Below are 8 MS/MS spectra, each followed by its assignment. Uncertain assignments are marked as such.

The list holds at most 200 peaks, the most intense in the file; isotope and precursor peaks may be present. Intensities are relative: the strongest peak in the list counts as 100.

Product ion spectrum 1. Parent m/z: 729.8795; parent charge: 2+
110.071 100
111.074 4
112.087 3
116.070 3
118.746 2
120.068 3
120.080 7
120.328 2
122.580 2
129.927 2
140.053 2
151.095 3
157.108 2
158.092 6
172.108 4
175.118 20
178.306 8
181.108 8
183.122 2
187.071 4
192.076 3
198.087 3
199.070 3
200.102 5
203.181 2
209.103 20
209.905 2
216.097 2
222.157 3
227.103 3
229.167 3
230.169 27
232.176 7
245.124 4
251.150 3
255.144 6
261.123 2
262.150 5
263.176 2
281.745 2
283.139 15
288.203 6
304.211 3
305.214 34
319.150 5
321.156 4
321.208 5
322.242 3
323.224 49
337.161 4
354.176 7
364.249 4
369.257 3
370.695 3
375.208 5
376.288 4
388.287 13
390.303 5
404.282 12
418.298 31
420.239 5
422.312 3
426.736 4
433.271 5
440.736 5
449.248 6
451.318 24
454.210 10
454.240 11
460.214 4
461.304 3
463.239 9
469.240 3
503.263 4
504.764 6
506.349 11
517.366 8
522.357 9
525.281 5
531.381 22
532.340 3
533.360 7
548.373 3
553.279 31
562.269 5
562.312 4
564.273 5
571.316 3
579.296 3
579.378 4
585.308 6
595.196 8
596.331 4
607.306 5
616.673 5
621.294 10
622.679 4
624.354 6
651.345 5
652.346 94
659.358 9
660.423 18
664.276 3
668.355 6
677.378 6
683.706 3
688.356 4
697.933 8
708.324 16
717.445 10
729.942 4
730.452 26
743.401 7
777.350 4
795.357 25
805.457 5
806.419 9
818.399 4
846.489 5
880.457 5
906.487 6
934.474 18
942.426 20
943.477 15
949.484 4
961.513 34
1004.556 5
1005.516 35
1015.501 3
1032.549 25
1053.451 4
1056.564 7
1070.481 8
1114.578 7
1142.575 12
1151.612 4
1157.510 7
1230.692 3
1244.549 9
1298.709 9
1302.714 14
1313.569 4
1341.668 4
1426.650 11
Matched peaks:
* 454.240 = y4
* 525.281 = y5
* 454.210 = b1
* 553.279 = b2
* 652.346 = b3
* 806.419 = b5
* 934.474 = b6
* 1005.516 = b7
* 1142.575 = b8
* 607.306 = b9^2
* 1341.668 = b10
* 624.354 = a3
* 906.487 = a6
* 1114.578 = a8
* 283.139 = PGQ internal
* 337.161 = QAH internal
* 354.176 = PGQA internal
* 562.269 = PGQAHA internal
* 110.071 = immonium H
* 305.214 = intact tag
* 111.074 = immonium H 13C
Proposed peptides:
  [+304.2071]-C[+45.9877]VVPGQAHAQV - 90%

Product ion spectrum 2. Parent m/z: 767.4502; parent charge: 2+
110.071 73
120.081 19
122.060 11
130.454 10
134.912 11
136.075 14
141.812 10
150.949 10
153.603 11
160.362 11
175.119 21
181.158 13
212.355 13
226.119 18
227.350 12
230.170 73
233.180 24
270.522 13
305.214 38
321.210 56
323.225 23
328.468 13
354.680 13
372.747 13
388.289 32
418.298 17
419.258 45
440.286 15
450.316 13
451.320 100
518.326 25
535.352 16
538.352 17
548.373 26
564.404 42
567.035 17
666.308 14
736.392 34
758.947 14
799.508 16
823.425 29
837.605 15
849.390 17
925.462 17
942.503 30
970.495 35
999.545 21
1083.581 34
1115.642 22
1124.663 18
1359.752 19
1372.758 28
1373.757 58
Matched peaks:
* 451.320 = y1
* 564.404 = y2
* 1115.642 = y6
* 419.258 = b1
* 518.326 = b2
* 736.392 = b3
* 823.425 = b4
* 970.495 = b5
* 1083.581 = b6
* 999.545 = y5-17
* 942.503 = a5
* 120.081 = immonium F
* 305.214 = intact tag
Proposed peptides:
  [+304.2071]-NVW[+31.9898]SFLK[+304.2071] - 90%

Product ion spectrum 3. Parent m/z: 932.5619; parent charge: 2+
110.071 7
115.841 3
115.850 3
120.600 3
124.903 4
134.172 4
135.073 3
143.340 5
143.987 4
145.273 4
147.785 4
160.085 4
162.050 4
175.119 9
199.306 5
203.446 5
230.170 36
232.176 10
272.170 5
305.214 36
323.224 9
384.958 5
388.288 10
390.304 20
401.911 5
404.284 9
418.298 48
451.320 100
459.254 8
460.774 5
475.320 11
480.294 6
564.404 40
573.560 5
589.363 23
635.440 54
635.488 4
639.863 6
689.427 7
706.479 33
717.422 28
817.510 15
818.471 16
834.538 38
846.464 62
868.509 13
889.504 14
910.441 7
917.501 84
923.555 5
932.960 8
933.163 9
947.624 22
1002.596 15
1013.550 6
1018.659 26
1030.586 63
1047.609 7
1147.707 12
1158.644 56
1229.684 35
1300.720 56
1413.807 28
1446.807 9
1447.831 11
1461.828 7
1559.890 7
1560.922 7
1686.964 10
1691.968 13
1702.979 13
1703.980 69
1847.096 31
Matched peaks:
* 451.320 = y1
* 564.404 = y2
* 635.440 = y3
* 706.479 = y4
* 834.538 = y5
* 947.624 = y6
* 1018.659 = y7
* 1147.707 = y8
* 418.298 = b1
* 475.320 = b2
* 589.363 = b3
* 717.422 = b4
* 846.464 = b5
* 917.501 = b6
* 1030.586 = b7
* 1158.644 = b8
* 1229.684 = b9
* 1300.720 = b10
* 1413.807 = b11
* 817.510 = y5-17
* 1013.550 = b7-17
* 390.304 = a1
* 689.427 = a4
* 818.471 = a5
* 889.504 = a6
* 1002.596 = a7
* 923.555 = precursor-18^2
* 305.214 = intact tag
Proposed peptides:
  [+304.2071]-LGNQEAIQAAIK[+304.2071] - 99%

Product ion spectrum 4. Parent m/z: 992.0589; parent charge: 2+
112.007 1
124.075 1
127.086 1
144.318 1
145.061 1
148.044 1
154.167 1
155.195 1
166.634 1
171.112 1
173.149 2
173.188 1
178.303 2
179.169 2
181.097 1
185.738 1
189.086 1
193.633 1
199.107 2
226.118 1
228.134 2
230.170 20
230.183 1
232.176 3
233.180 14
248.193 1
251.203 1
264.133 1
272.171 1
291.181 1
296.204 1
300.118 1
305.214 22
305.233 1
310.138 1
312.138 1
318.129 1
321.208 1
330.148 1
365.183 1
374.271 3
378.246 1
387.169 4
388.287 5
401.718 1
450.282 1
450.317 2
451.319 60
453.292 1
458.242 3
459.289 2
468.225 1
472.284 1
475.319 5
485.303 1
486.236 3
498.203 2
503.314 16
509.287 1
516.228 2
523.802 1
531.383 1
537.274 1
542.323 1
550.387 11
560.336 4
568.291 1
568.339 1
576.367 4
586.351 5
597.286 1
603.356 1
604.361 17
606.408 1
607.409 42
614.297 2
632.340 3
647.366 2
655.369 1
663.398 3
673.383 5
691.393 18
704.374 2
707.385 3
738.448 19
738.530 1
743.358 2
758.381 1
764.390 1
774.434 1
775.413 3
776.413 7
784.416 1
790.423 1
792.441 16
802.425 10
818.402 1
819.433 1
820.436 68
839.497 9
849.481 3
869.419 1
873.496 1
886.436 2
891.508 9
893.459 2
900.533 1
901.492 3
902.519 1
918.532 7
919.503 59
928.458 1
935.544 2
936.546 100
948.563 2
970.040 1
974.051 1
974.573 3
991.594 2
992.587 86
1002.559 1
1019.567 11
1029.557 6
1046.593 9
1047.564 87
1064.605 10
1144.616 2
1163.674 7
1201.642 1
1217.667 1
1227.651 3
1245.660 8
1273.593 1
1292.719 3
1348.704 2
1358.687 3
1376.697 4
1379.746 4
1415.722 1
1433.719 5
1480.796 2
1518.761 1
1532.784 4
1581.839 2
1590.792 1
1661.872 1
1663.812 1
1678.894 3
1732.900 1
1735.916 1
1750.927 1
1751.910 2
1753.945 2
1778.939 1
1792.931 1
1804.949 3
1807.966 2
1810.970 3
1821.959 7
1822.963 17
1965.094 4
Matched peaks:
* 451.319 = y1
* 550.387 = y2
* 607.409 = y3
* 738.448 = y4
* 839.497 = y5
* 936.546 = y6
* 1064.605 = y7
* 1163.674 = y8
* 1292.719 = y9
* 1379.746 = y10
* 1480.796 = y11
* 1581.839 = y12
* 503.314 = b2
* 604.361 = b3
* 691.393 = b4
* 820.436 = b5
* 919.503 = b6
* 1047.564 = b7
* 1144.616 = b8
* 1245.660 = b9
* 1376.697 = b10
* 1433.719 = b11
* 1532.784 = b12
* 918.532 = y6-18
* 1046.593 = y7-18
* 523.802 = y7-18^2
* 485.303 = b2-18
* 586.351 = b3-18
* 673.383 = b4-18
* 802.425 = b5-18
* 901.492 = b6-18
* 1029.557 = b7-18
* 1227.651 = b9-18
* 1358.687 = b10-18
* 1415.722 = b11-18
* 374.271 = a1
* 475.319 = a2
* 576.367 = a3
* 663.398 = a4
* 792.441 = a5
* 891.508 = a6
* 1019.567 = a7
* 1217.667 = a9
* 1348.704 = a10
* 171.112 = PT-28 internal
* 181.097 = PT-18 internal
* 189.086 = TS internal
* 199.107 = PT internal
* 226.118 = QP internal
* 228.134 = VQ internal
* 300.118 = TSE-18 internal
* 312.138 = PTM-18 internal
* 318.129 = TSE internal
* 330.148 = PTM internal
* 387.169 = PTMG internal
* 486.236 = PTMGV internal
* 305.214 = intact tag
Proposed peptides:
  [+304.2071]-PTTSEVQPTMGVK[+304.2071] - 99%

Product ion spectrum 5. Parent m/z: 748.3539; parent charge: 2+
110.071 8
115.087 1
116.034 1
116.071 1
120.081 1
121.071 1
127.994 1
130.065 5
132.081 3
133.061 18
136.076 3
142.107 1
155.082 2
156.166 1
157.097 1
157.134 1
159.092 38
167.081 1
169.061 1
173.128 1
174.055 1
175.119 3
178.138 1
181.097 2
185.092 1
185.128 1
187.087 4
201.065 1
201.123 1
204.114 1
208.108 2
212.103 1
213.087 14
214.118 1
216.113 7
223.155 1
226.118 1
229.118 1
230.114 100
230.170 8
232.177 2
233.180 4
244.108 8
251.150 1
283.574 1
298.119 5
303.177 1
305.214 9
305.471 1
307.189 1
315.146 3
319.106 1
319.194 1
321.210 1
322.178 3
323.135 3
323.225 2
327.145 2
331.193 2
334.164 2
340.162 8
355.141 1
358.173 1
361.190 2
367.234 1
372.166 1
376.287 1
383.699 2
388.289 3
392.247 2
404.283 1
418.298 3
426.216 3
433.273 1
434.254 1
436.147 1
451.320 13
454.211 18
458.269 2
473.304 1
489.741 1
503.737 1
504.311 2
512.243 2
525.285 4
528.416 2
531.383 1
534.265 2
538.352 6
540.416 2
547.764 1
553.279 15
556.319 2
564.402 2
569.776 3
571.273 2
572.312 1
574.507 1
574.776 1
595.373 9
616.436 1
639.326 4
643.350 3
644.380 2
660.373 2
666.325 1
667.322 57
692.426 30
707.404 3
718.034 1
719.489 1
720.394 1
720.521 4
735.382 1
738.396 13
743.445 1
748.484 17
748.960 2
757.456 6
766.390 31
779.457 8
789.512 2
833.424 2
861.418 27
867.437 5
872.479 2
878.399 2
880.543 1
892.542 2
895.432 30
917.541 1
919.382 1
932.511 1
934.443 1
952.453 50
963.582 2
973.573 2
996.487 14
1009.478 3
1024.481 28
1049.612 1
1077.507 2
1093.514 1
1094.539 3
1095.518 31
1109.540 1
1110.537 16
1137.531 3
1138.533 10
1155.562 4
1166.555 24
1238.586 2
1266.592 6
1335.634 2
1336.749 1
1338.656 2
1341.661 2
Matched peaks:
* 230.114 = y2
* 358.173 = y3
* 454.211 = b1
* 553.279 = b2
* 667.322 = b3
* 766.390 = b4
* 895.432 = b5
* 952.453 = b6
* 1138.533 = b7
* 1266.592 = b8
* 116.034 = y1-17
* 212.103 = y2-18
* 213.087 = y2-17
* 340.162 = y3-18
* 1024.481 = y9-18
* 878.399 = b5-17
* 934.443 = b6-18
* 426.216 = a1
* 525.285 = a2
* 639.326 = a3
* 738.396 = a4
* 867.437 = a5
* 1110.537 = a7
* 201.123 = VE-28 internal
* 214.118 = VN internal
* 216.113 = GW-28 internal
* 226.118 = QP internal
* 229.118 = VE internal
* 244.108 = GW internal
* 315.146 = WQ internal
* 372.166 = GWQ internal
* 159.092 = immonium W
* 305.214 = intact tag
Proposed peptides:
  [+304.2071]-C[+45.9877]VNVEGWQPN - 90%

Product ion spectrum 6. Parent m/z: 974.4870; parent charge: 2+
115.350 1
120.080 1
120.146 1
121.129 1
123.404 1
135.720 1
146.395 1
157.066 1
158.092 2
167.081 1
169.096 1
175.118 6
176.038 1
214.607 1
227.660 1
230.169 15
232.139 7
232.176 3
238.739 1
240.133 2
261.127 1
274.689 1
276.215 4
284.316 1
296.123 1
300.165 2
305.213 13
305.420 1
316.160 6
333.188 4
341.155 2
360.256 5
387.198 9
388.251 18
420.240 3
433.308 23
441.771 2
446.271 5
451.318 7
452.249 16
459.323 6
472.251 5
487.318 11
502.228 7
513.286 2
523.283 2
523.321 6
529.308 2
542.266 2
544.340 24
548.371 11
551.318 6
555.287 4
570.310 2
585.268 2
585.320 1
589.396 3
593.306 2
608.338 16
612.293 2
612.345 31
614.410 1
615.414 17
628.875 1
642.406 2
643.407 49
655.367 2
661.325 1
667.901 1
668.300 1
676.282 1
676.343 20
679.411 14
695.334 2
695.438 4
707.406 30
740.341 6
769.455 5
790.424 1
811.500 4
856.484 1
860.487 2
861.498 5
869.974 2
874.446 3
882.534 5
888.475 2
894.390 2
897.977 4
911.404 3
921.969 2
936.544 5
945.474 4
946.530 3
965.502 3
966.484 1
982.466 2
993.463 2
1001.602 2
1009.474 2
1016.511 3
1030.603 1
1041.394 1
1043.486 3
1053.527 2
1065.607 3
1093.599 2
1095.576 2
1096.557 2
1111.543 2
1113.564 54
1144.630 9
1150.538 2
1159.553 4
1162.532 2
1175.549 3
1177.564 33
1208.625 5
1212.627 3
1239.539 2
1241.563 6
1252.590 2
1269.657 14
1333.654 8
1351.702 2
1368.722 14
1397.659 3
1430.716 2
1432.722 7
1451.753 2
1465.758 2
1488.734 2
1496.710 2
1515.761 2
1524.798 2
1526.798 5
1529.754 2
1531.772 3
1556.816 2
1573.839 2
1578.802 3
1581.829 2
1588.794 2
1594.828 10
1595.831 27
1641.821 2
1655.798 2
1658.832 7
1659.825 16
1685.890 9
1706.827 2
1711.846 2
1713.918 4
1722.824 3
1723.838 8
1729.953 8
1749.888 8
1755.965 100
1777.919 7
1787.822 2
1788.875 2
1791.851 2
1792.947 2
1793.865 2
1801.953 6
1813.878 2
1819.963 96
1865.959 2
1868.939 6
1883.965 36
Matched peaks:
* 175.118 = y1
* 232.139 = y2
* 333.188 = y3
* 446.271 = y4
* 740.341 = y6
* 1241.563 = y11
* 1397.659 = y13
* 1496.710 = y14
* 452.249 = b1
* 551.318 = b2
* 608.338 = b3
* 707.406 = b4
* 946.530 = b7
* 1093.599 = b8
* 1208.625 = b9
* 158.092 = y1-17
* 316.160 = y3-17
* 487.318 = b2-64
* 544.340 = b3-64
* 643.407 = b4-64
* 811.500 = b6-64
* 882.534 = b7-64
* 1144.630 = b9-64
* 523.321 = a2
* 679.411 = a4
* 1065.607 = a8
* 120.080 = immonium F
* 305.213 = intact tag
Proposed peptides:
  [+304.2071]-M[+15.9949]VGVPAAFDM[+31.9898]MLTGR - 25%
  [+304.2071]-M[+15.9949]VGVPAAFDMM[+31.9898]LTGR - 15%
  other - 60%
The doubt is over which residue is modified.

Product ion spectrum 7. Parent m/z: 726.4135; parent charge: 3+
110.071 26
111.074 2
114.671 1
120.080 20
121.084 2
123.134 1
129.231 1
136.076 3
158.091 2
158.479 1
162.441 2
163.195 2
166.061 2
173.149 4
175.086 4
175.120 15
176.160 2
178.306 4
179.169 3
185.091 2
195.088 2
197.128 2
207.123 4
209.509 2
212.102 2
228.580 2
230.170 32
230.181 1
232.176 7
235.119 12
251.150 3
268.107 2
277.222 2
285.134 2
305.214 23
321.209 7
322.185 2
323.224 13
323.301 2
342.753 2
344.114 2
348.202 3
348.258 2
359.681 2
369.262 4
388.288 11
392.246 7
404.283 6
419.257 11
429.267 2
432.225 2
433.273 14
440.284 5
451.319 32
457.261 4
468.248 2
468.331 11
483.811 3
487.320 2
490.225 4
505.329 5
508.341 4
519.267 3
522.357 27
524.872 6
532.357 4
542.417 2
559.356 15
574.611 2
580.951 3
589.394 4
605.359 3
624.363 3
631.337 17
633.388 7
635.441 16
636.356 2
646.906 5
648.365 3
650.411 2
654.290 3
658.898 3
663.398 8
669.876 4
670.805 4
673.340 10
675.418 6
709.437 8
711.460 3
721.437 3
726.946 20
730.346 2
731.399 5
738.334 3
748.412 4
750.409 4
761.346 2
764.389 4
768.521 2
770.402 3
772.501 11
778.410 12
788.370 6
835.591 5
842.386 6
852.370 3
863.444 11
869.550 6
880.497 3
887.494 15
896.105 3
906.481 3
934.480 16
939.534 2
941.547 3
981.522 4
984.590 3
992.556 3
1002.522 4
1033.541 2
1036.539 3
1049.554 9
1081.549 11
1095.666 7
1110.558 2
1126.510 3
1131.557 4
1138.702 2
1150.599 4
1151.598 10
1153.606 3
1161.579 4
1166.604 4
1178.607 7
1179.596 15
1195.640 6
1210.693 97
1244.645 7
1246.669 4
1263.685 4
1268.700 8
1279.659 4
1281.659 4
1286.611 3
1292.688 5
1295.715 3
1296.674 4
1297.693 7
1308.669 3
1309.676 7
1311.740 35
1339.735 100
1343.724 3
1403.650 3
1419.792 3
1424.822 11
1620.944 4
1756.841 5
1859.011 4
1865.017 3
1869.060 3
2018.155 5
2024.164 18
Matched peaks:
* 451.319 = y1
* 522.357 = y2
* 635.441 = y3
* 772.501 = y4
* 869.550 = y5
* 392.246 = b1
* 505.329 = b2
* 633.388 = b3
* 748.412 = b4
* 863.444 = b5
* 934.480 = b6
* 1081.549 = b7
* 1308.669 = b9
* 487.320 = b2-18
* 906.481 = a6
* 322.185 = HLA internal
* 348.202 = PHL internal
* 110.071 = immonium H
* 120.080 = immonium F
* 305.214 = intact tag
* 111.074 = immonium H 13C
* 121.084 = immonium F 13C
Proposed peptides:
  [+304.2071]-SIQDDAFINPHLAK[+304.2071] - 99%

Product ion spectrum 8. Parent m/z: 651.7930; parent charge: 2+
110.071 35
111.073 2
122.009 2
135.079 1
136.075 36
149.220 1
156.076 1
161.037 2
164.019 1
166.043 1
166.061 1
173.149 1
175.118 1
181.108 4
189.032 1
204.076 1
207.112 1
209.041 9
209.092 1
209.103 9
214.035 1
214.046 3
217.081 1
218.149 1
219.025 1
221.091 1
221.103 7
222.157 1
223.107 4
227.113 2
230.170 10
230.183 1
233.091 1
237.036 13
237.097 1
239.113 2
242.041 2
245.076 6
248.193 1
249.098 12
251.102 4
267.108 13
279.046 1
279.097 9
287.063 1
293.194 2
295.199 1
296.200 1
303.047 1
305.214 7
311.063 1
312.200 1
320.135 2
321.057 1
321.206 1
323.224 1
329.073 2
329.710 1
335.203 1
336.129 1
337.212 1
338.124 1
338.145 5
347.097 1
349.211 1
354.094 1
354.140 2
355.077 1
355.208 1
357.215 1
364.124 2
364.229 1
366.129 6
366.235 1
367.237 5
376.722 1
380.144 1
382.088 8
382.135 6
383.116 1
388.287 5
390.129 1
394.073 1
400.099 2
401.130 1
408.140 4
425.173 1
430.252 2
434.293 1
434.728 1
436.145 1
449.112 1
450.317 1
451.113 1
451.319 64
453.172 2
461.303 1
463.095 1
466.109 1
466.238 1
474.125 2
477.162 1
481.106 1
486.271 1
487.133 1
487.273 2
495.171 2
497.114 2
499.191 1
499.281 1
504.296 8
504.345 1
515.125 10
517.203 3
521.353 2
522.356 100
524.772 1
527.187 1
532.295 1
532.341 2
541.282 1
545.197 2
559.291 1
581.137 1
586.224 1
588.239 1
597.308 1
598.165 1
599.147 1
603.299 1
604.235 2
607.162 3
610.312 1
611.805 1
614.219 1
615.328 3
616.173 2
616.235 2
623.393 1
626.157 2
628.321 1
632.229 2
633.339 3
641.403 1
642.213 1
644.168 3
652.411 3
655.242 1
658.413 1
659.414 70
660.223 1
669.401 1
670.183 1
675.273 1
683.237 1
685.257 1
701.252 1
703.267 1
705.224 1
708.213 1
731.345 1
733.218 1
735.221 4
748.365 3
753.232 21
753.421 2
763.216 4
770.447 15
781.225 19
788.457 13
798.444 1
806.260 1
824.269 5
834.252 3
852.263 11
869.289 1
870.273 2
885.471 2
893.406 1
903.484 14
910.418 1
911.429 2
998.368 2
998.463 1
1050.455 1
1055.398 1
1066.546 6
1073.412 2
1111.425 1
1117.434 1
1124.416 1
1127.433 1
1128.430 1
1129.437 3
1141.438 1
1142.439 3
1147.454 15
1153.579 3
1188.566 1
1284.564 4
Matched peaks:
* 451.319 = y1
* 522.356 = y2
* 659.414 = y3
* 788.457 = y4
* 903.484 = y5
* 1066.546 = y6
* 1153.579 = y7
* 237.036 = b2
* 400.099 = b3
* 515.125 = b4
* 644.168 = b5
* 781.225 = b6
* 852.263 = b7
* 434.293 = y1-17
* 504.345 = y2-18
* 641.403 = y3-18
* 770.447 = y4-18
* 885.471 = y5-18
* 524.772 = y6-18^2
* 219.025 = b2-18
* 382.088 = b3-18
* 497.114 = b4-18
* 626.157 = b5-18
* 763.216 = b6-18
* 834.252 = b7-18
* 122.009 = a1
* 209.041 = a2
* 487.133 = a4
* 616.173 = a5
* 753.232 = a6
* 824.269 = a7
* 181.108 = HA-28 internal
* 209.103 = HA internal
* 217.081 = DE-28 internal
* 223.107 = SY-28 internal
* 233.091 = SY-18 internal
* 239.113 = EH-28 internal
* 245.076 = DE internal
* 249.098 = EH-18 internal
* 251.102 = SY internal
* 267.108 = EH internal
* 279.097 = YD internal
* 320.135 = EHA-18 internal
* 338.145 = EHA internal
* 364.124 = DEH-18 internal
* 366.129 = SYD internal
* 382.135 = DEH internal
* 390.129 = YDE-18 internal
* 408.140 = YDE internal
* 453.172 = DEHA internal
* 495.171 = SYDE internal
* 545.197 = YDEH internal
* 110.071 = immonium H
* 136.075 = immonium Y
* 305.214 = intact tag
* 111.073 = immonium H 13C
Proposed peptides:
  C[+45.9877]SYDEHAK[+304.2071] - 90%

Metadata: Organism of origin: Mus musculus. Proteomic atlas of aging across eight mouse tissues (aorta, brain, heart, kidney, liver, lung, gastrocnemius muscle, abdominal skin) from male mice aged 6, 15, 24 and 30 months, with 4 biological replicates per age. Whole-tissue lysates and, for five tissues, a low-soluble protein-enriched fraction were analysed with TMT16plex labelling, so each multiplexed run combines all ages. Proteins were digested with trypsin. Note that the instrument was Orbitrap Fusion Lumos.